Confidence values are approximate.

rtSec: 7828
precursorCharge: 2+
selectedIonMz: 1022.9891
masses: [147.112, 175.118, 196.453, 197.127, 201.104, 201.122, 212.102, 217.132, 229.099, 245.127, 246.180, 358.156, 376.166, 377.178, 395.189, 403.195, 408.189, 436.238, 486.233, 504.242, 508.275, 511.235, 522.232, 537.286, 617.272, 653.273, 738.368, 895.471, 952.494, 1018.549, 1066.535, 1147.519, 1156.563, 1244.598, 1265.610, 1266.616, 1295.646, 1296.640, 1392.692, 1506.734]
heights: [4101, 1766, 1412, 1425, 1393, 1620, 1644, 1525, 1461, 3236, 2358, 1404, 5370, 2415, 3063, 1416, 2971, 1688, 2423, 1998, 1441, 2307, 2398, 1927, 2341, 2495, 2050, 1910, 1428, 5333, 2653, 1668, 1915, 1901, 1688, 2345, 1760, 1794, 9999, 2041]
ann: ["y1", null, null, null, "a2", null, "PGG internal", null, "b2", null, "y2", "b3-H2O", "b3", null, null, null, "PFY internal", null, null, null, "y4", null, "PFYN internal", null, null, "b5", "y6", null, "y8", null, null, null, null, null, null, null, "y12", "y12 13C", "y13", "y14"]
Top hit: MPFYNPGGTQTLTEFDVK
Reliability: near certain
Modifications: none
Share of listed intensity explained: 48%
Cleavages seen: 10 of 17
Source protein: Nuclear pore complex protein Nup85 (NUP85, A0A671XDD7)
Location: 237-254
Taxon: Sparus aurata
Residues whose order the peaks leave open: M1-P2, G7-Q10, T11-L12, T13-E14, F15-D16

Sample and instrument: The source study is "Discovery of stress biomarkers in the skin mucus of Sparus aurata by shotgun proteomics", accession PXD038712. The sample was obtained from Sparus aurata. Experimental condition: material: skin mucus; treatment: hypoxia. Enzyme: trypsin. Spectra were acquired on Q Exactive.